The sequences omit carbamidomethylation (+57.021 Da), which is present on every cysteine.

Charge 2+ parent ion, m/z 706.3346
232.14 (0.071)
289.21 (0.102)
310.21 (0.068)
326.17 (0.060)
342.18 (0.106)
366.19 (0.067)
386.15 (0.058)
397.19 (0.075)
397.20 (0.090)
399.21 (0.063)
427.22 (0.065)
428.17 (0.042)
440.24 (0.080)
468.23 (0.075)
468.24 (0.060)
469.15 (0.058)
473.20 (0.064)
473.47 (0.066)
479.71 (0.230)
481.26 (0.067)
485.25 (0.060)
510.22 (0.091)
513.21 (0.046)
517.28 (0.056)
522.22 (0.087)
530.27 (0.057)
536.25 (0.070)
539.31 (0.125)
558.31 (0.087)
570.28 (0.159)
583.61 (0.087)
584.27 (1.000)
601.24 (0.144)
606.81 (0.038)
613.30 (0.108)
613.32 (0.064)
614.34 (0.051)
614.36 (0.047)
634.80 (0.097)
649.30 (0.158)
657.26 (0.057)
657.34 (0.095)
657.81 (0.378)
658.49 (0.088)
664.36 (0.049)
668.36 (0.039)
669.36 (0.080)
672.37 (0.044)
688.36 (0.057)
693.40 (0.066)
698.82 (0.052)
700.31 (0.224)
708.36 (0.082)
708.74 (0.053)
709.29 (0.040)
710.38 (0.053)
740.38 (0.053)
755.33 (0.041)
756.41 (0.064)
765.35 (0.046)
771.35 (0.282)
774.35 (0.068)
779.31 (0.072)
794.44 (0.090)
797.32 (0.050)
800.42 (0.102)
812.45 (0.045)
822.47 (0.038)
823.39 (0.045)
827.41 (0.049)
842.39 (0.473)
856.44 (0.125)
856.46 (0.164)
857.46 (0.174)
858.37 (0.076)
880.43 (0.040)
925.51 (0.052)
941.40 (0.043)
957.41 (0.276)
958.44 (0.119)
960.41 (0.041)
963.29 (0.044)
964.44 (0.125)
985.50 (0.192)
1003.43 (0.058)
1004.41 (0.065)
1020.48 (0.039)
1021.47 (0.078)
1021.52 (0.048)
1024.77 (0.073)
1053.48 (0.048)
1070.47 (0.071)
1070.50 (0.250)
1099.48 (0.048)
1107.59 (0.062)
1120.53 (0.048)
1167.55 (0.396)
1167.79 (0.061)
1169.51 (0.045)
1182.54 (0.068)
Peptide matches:
1) PFPLDAAVECHR, probability 99%
Modified residues: only the fixed ones | Cleavages seen: 8 of 11 | Measured neutral mass: 1410.655 Da | Termini: one end was not made by the enzyme | Residues whose order the peaks leave open: E9-R12
Assignments: internal-PLD (326.17); b3 (342.18); internal-PLDA (397.20); internal-PLDAA (468.24); b5 (570.28); y10(2+) (584.27); y4 (601.24); y11-NH3(2+) (649.30); y11(2+) (657.81); y5 (700.31); y6 (771.35); y7 (842.39); y8 (957.41); y9-NH3 (1053.48); y9 (1070.50); y10 (1167.55)

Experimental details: Sample details: organism: Macaca fascicularis; material: sperm. The proteins had been digested by trypsin. The mass spectrometer was timsTOF Pro.